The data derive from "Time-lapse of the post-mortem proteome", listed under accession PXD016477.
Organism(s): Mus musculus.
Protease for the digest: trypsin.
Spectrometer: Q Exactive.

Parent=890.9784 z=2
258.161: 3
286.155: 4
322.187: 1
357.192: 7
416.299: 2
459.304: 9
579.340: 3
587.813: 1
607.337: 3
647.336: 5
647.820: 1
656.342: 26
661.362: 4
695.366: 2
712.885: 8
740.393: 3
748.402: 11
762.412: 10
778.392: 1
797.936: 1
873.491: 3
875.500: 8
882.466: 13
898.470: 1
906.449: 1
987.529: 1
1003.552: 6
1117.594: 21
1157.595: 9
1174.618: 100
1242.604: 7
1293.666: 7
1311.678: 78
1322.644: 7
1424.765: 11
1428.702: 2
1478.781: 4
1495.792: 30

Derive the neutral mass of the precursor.
1779.942 Da, where the mass equals 2 times (m/z − 1.00728).

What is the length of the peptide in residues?
Residues: 16.

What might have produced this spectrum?
WVALHGNQITSDKVGR
Probability: 0.99
Runners-up: none

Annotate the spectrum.
459.30 = y4; 661.36 = y6; 762.41 = y7; 875.50 = y8; 1003.55 = y9; 1117.59 = y10; 1174.62 = y11; 587.81 = y11 2+; 1311.68 = y12; 656.34 = y12 2+; 1424.77 = y13; 712.89 = y13 2+; 1495.79 = y14; 748.40 = y14 2+; 797.94 = y15 2+; 286.16 = b2; 357.19 = b3; 607.34 = b5; 906.45 = b8; 1322.64 = b12; 1157.60 = y11-NH3; 1293.67 = y12-H2O; 647.34 = y12-H2O 2+; 1478.78 = y14-NH3; 258.16 = a2; 579.34 = a5; 882.47 = p-NH3 2+; 322.19 = ALH internal

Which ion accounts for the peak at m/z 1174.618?
The peak at m/z 1174.618 is the ion y11, which here means the last 11 residues (GNQITSDKVGR), charge 1+.

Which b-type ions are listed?
b2, b3, b5, b8 and b12.

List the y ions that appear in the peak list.
y4, y6, y7, y8, y9, y10, y11, y12, y13, y14 and y15.

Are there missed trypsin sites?
Cleavage did not occur after K13; the total is 1.